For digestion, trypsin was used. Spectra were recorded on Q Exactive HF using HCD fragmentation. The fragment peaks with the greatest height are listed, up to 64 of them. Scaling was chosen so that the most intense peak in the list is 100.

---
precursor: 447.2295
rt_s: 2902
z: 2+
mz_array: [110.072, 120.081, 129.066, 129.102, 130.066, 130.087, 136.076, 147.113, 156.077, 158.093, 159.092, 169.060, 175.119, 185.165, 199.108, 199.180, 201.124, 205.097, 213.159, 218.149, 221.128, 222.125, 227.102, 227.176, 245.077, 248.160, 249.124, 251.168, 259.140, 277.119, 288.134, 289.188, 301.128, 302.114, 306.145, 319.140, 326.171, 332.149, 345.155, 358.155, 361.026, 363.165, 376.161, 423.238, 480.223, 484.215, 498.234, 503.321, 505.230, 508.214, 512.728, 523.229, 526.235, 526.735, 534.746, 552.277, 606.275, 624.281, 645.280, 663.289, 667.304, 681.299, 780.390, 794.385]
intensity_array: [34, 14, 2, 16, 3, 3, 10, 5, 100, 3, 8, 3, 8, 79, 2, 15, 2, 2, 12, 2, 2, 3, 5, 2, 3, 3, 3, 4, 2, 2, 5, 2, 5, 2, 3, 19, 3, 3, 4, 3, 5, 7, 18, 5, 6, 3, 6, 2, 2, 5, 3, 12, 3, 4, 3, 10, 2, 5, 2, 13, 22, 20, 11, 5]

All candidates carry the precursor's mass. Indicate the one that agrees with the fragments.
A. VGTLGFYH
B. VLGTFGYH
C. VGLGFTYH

B, peptide VLGTFGYH. Matches (b and y ions) = 4 for A, 8 for B and 4 for C.

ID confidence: 0.99
Assignments:
110.072	imm. H
120.081	imm. F
136.076	imm. Y
156.077	y1
185.165	a2
205.097	int. FG
213.159	b2
221.128	int. TF-CO
249.124	int. TF
288.134	int. GTF-H2O
301.128	y2-H2O
306.145	int. GTF
319.140	y2
332.149	y6-H2O^2+
363.165	int. GTFG
376.161	y3
523.229	y4
624.281	y5
663.289	y6-H2O
681.299	y6
794.385	y7